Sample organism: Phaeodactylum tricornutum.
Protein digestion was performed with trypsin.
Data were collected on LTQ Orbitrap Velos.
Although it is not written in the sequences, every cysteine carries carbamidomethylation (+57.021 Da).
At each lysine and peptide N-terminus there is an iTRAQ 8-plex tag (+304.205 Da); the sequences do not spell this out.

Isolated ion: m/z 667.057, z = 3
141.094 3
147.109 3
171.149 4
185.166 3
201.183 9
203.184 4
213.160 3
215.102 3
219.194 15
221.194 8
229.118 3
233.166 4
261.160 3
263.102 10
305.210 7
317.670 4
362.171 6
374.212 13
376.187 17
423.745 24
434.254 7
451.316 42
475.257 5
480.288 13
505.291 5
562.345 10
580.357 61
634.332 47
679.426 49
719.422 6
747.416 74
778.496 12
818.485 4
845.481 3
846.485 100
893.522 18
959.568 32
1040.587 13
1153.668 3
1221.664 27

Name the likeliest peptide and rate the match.
1. EAEIVIFDVVEK | secure, 99%

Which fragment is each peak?
y1 451.316
y2 580.357
y3 679.426
y4 778.496
y5 893.522
y6 1040.587
y7 1153.668
b1 434.254
b2 505.291
b3 634.332
b4 747.416
b5 846.485
b6 959.568
b8 1221.664
y2-H2O 562.345
a4 719.422
a5 818.485
IV-CO internal 185.166
IV internal 213.160
DV internal 215.102
VE internal 229.118
IF-CO internal 233.166
IF internal 261.160
FD internal 263.102
FDV internal 362.171
IFD internal 376.187
VIFD internal 475.257
tag ion 305.210

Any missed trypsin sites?
Missed sites: 0.

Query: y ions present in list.
y1, y2, y3, y4, y5, y6 and y7.

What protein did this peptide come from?
3-ketoacyl-CoA synthase (kas, Q2TNU6), residues 226 to 237.

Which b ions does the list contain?
b1, b2, b3, b4, b5, b6 and b8.